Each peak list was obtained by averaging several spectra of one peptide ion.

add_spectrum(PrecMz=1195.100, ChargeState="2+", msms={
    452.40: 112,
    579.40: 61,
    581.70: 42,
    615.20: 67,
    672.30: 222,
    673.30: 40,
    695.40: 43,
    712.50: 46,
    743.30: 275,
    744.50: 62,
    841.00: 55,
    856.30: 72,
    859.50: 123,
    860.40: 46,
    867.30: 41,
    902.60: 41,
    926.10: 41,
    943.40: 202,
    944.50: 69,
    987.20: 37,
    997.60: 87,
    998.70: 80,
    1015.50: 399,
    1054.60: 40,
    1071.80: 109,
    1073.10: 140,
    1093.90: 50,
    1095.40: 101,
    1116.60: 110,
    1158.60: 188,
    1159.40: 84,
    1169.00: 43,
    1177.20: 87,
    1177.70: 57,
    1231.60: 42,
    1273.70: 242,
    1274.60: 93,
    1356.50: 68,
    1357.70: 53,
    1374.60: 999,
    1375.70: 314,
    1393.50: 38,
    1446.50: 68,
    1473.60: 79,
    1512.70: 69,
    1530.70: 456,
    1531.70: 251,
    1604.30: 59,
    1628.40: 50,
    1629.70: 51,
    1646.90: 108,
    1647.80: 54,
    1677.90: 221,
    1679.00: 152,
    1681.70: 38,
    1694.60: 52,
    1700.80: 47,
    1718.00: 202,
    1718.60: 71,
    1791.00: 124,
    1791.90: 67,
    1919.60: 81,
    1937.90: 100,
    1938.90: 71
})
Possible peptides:
#1 LLDEQLFGVTDSQSLAGYFGTK, high
Modifications: none
Elemental formula: C108H165N25O36
Calculated mass: 2388.1849 Da
Explained intensity: 82%
Backbone bonds with an ion: 14 of 21
Source protein: Replication factor C subunit 1 (rfc1, O60182)
Location: 450-471
Organism: Schizosaccharomyces pombe
Stretches of unproven order: L1-Q5, F19-K22
Annotation:
| m/z | ion |
|---|---|
| 452.40 | y4 |
| 615.20 | y5 |
| 672.30 | y6 |
| 673.30 | y6 isotope |
| 695.40 | b6-NH3 |
| 712.50 | b6 |
| 743.30 | y7 |
| 856.30 | y8 |
| 859.50 | b7 |
| 860.40 | b7 isotope |
| 943.40 | y9 |
| 944.50 | y9 isotope |
| 997.60 | b9-H2O |
| 1015.50 | b9 |
| 1054.60 | y10-NH3 |
| 1071.80 | y10 |
| 1073.10 | y20-H2O++ |
| 1116.60 | b10 |
| 1158.60 | y11 |
| 1159.40 | y11 isotope |
| 1231.60 | b11 |
| 1273.70 | y12 |
| 1274.60 | y12 isotope |
| 1374.60 | y13 |
| 1375.70 | y13 isotope |
| 1473.60 | y14 |
| 1512.70 | y15-H2O |
| 1530.70 | y15 |
| 1531.70 | y15 isotope |
| 1629.70 | b15-NH3 |
| 1646.90 | b15 |
| 1647.80 | b15 isotope |
| 1677.90 | y16 |
| 1679.00 | y16 isotope |
| 1700.80 | b16-NH3 |
| 1718.00 | b16 |
| 1791.00 | y17 |
| 1791.90 | y17 isotope |
| 1937.90 | b18 |
| 1938.90 | b18 isotope |

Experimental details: The sample is from Schizosaccharomyces pombe. The fragmentation method was CID. Fragment m/z values are accurate only to about 0.5.